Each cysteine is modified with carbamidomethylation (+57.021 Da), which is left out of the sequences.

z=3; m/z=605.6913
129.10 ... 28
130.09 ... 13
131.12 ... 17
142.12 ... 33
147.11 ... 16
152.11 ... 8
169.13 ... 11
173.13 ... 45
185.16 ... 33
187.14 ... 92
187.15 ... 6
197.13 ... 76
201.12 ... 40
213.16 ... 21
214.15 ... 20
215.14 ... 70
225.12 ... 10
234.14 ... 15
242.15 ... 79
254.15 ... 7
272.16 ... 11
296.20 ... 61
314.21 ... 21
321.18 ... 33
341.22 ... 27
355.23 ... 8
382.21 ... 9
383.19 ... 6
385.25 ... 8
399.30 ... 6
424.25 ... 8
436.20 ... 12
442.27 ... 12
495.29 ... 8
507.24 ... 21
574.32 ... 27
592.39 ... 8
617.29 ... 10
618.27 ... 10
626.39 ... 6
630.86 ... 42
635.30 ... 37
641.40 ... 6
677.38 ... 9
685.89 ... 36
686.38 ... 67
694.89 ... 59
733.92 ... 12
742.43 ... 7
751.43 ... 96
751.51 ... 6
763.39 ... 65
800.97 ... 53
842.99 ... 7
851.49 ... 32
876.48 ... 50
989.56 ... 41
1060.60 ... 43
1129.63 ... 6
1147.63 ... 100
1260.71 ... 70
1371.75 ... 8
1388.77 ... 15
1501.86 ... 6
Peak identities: y1 +K 147.11 | y2 +S 234.14 | y3 +S 321.18 | y4 +D 436.20 | y5 +A 507.24 | y6 +Q 635.30 | y7 +K 763.39 | y8 +L 876.48 | y9 +L 989.56 | y9++ 495.29 | y10 +A 1060.60 | y11 +S 1147.63 | y11++ 574.32 | y12 +L 1260.71 | y12++ 630.86 | y13 +Q 1388.77 | y13++ 694.89 | y14 +L 1501.86 | y14++ 751.43 | y15++ +V 800.97 | y16++ +T 851.49 | b2 +IT 215.14 | b3 +V 314.21 | y1-H2O 129.10 | y1-NH3 130.09 | y6-H2O 617.29 | y6-NH3 618.27 | y11-H2O 1129.63 | y13-NH3 1371.75 | y13-H2O++ 685.89 | y13-NH3++ 686.38 | y14-H2O++ 742.43 | b2-H2O 197.13 | b3-H2O 296.20 | a2 187.14 | TV-CO internal 173.13 | VL-CO internal 185.16 | TV internal 201.12 | VL internal 213.16 | LQ-CO internal 214.15 | LQ internal 242.15 | LSA-H2O internal 254.15 | LSA internal 272.16 | VLQ internal 341.22 | LQL internal 355.23 | LSAL internal 385.25 | TVLQ internal 442.27
Match: ITVLQLSALLKQADSSK, almost certain
Modifications: none
Mass error: +0.4 ppm
Bonds covered: 16 of 16
Measured neutral mass: 1814.052 Da

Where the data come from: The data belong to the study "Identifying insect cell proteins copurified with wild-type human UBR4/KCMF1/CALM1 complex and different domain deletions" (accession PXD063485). The origin of the sample is Trichoplusia ni. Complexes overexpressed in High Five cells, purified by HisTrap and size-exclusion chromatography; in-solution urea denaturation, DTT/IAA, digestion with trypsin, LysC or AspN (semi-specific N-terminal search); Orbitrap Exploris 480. Sample details: strain: High Five cells; material: purified recombinant human UBR4/KCMF1/CALM1 complex with copurified insect proteins; extract: HisTrap affinity and size-exclusion purification. Protein cleavage by trypsin. Note that the data were acquired on Orbitrap Exploris 480 with HCD fragmentation.